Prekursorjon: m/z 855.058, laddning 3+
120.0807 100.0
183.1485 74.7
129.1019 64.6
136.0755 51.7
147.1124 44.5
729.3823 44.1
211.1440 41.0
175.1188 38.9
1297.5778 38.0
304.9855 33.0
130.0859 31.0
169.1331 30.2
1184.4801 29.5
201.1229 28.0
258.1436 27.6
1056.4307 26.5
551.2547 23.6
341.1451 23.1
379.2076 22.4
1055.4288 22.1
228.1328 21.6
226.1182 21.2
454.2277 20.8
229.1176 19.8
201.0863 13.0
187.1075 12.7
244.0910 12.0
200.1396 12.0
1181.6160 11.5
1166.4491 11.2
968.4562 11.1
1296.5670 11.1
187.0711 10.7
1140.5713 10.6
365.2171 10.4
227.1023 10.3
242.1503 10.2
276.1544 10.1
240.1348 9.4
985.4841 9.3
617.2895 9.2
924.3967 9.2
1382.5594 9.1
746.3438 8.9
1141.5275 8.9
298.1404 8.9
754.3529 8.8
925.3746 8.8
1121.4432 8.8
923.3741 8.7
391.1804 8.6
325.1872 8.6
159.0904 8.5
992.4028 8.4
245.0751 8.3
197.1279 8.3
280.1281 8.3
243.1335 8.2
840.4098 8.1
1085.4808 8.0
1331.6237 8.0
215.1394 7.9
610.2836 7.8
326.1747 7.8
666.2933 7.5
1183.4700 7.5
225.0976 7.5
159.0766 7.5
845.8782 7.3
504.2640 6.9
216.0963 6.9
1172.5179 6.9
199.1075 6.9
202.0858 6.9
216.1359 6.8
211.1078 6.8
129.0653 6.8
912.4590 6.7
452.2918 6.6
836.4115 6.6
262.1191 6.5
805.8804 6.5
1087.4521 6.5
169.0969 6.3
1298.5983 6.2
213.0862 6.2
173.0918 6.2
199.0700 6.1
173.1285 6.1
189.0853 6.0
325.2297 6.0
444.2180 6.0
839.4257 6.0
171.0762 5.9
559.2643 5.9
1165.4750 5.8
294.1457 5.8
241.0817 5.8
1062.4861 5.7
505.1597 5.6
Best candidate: DMEKLDEMEFNPVQQPQLN[Deamidated]EK
Probability correct: 98%
Mods: deamidation on N19
Chemical formula: C109H171N27O40S2
Calculated monoisotopic mass: 2562.1618 Da
Protein's organism: Mus musculus
Precursor neutral mass: 2562.152 Da
Order not shown by the fragments: D1-L5, D6-M8, F10-N11, P12-V13, P16-Q17
Fragment ions:
| m/z | ion |
|---|---|
| 120.0807 | Imm-F |
| 129.1019 | y1-H2O |
| 130.0859 | y1-NH3 |
| 147.1124 | y1 |
| 258.1436 | y2-H2O |
| 276.1544 | y2 |
| 325.1872 | int PVQ |
| 391.1804 | y3 |
| 454.2277 | int PQLN[Deamidated] |
| 504.2640 | y4 |
| 505.1597 | int DEME |
| 617.2895 | b5 |
| 729.3823 | y6 |
| 839.4257 | y7-H2O |
| 840.4098 | y7-NH3 |
| 968.4562 | y8-NH3 |
| 985.4841 | y8 |
| 992.4028 | b8 |
| 1121.4432 | b9 |
| 1181.6160 | y10 |
| 1382.5594 | b11 |

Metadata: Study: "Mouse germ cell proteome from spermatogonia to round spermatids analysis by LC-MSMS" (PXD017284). The sample derives from Mus musculus. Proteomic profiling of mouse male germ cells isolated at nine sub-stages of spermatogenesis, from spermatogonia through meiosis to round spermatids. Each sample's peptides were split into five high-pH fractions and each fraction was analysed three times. Conditions of this sample: material: male germ cells; fraction: fraction 1. Digest: trypsin. Fragmentation by HCD; spectra measured on Q Exactive HF.